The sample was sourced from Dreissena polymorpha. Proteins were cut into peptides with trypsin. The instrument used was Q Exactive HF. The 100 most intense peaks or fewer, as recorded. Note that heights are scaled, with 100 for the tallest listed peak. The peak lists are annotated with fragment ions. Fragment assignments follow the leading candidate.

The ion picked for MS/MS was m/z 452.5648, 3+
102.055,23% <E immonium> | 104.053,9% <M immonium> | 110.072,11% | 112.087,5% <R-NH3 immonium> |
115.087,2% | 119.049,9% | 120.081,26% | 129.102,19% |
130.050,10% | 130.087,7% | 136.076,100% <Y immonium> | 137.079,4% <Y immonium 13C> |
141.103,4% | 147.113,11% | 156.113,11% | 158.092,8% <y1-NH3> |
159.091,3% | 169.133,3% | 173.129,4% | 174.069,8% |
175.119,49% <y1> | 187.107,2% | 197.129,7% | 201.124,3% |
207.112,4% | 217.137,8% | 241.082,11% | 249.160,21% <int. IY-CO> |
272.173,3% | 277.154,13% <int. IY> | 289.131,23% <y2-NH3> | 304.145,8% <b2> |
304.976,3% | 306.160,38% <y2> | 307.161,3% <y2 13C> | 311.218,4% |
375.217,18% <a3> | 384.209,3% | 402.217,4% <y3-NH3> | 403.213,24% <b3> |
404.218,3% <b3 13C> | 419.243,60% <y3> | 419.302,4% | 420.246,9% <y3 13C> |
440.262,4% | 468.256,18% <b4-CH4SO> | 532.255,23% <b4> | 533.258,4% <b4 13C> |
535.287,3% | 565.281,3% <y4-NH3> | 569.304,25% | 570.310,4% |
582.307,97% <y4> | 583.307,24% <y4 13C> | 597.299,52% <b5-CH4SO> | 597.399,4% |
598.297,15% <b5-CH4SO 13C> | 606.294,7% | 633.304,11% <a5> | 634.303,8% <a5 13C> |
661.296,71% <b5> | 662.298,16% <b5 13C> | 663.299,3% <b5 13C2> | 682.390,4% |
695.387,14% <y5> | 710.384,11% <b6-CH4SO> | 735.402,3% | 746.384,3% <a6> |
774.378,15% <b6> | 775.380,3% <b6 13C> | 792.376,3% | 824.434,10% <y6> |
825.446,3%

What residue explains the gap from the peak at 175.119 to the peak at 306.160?
Gap 131.041: methionine (M), residue mass 131.040.

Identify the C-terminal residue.
It is arginine (R).

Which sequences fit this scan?
RM[Oxidation]VEEIYLMR - confident